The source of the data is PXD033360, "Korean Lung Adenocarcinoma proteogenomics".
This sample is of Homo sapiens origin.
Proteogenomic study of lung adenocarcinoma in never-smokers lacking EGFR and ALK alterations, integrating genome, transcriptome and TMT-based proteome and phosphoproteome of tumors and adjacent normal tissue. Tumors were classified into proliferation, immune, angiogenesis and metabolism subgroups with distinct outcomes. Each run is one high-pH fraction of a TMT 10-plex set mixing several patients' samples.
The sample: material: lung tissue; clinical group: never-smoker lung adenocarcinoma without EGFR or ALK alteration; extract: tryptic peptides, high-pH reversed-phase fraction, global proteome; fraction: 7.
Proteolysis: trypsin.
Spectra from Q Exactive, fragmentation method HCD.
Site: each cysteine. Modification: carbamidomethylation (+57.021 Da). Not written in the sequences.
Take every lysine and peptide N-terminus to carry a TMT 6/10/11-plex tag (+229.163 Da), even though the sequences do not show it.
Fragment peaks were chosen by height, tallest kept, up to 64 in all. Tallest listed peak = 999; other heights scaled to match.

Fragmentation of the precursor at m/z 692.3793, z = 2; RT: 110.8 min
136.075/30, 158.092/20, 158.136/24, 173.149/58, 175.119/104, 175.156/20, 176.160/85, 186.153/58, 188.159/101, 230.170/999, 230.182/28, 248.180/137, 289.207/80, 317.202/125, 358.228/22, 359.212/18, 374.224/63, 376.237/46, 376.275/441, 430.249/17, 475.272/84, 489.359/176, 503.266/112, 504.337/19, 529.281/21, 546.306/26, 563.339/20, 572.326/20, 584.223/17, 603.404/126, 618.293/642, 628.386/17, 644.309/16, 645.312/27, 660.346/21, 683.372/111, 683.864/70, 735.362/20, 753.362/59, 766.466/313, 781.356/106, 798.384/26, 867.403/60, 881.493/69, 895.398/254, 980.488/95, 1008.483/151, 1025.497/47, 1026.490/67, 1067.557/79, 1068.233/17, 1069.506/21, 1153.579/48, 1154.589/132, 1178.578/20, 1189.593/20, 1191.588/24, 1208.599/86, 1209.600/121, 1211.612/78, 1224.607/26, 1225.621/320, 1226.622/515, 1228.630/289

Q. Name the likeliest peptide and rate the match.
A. SGEDYNLK
Confidence in the match: 0.99

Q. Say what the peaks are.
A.
230.170,cleaved tag
618.293,b(4)
376.275,y(1)
766.466,y(4)
895.398,b(6)
489.359,y(2)
1008.483,b(7)
603.404,y(3)
317.202,b(1)
503.266,b(3)
683.372,parent-H2O(2+)
781.356,b(5)
980.488,a(7)
475.272,a(3)
289.207,a(1)
1067.557,y(7)
683.864,parent-NH3(2+)
881.493,y(5)
374.224,b(2)
867.403,a(6)
753.362,a(5)
136.075,imm. Y